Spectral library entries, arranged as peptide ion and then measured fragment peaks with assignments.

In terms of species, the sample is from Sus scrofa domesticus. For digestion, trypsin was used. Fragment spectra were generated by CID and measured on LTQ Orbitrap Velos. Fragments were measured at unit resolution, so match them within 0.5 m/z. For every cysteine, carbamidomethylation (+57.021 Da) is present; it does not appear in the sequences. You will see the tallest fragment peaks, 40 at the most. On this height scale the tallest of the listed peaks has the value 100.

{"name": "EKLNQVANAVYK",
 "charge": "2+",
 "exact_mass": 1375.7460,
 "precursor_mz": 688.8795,
 "mz": [222.19, 240.13, 292.21, 310.31, 311.27, 335.21, 353.27, 356.30, 371.28, 409.36, 450.28, 467.32, 476.08, 480.30, 485.32, 561.30, 578.34, 594.34, 595.32, 624.66, 649.41, 650.40, 660.36, 665.45, 764.47, 765.43, 783.56, 875.65, 892.55, 1006.54, 1007.54, 1008.61, 1032.64, 1049.71, 1050.63, 1067.76, 1119.64, 1120.69, 1121.66, 1230.75],
 "intensity": [29, 34, 18, 85, 20, 21, 27, 19, 38, 18, 19, 36, 17, 15, 16, 14, 35, 35, 29, 31, 19, 14, 21, 57, 100, 59, 15, 29, 38, 99, 31, 20, 20, 21, 26, 18, 82, 47, 17, 17],
 "assignment": ["", "b2-H2O", "y2-H2O", "y2", "", "", "b3-H2O", "", "b3", "y3", "", "b4-H2O", "", "y4", "b4", "", "", "y5", "", "y11++", "", "", "", "y6", "y7", "y7 isotope", "b7", "", "y8", "y9", "y9 isotope", "", "", "", "b10-NH3", "b10", "y10", "y10 isotope", "", "b11 or y11-NH3"]}
Est. probability: 99%